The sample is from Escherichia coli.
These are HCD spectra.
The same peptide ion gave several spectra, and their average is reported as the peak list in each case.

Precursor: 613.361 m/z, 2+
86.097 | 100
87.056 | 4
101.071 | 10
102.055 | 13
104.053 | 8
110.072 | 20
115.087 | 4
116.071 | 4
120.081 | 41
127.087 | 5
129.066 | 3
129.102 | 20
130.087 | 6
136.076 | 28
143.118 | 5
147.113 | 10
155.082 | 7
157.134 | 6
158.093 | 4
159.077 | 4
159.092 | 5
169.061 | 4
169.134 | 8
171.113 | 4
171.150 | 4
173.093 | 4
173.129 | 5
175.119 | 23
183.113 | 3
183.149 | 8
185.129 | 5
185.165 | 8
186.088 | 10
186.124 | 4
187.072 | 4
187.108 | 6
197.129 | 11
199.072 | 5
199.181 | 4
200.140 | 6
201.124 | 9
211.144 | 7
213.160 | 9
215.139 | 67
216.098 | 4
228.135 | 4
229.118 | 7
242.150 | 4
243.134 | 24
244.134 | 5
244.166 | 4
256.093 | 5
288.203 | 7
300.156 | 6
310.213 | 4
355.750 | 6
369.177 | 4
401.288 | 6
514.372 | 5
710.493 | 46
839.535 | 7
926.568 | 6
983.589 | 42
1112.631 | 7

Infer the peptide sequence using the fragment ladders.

Converting the precursor at m/z 613.361 (2+) to neutral mass gives 1224.707 Da.

y ladder (C-terminus first), start = water + proton (19.018):
y1 175.119: +156.101 = R
y2 288.203: +113.084 = L/I
y3 401.288: +113.085 = L/I
y4 514.372: +113.084 = L/I
y6 710.493: +196.121 = possibly P + V (order not shown)
y7 839.535: +129.042 = E
y8 926.568: +87.033 = S
y9 983.589: +57.021 = G
y10 1112.631: +129.042 = E
Difference between MH+ and the last y ion: 113.08 = L/I

Beginning at a proton (1.007), read the b ions from the N-terminus:
b2 243.134: +242.127 = possibly E + L/I, or K + N (order not shown)
b3 300.156: +57.022 = G

Putting the steps together: LEGSE<196.121>LLLR. This is not a full sequence. I and L are not distinguished.

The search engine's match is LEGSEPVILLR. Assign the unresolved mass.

Gap 196.121 -> PV (196.121)
Whole peptide: calculated 1224.708 Da, measured 1224.707.

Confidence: 99%
Explained peaks: immonium L/I 86.097, immonium E 102.055, y1-NH3 158.093, internal EG-CO 159.077, internal EG-H2O 169.061, internal PV-CO 169.134, y1 175.119, internal VI-CO 185.165, internal EG 187.072, internal PV 197.129, internal VI 213.160, a2 215.139, b2 243.134, b2 13C 244.134, y2 288.203, b3 300.156, internal PVI 310.213, y6++ 355.750, b4-H2O 369.177, y3 401.288, y4 514.372, y6 710.493, y7 839.535, y8 926.568, y9 983.589, y10 1112.631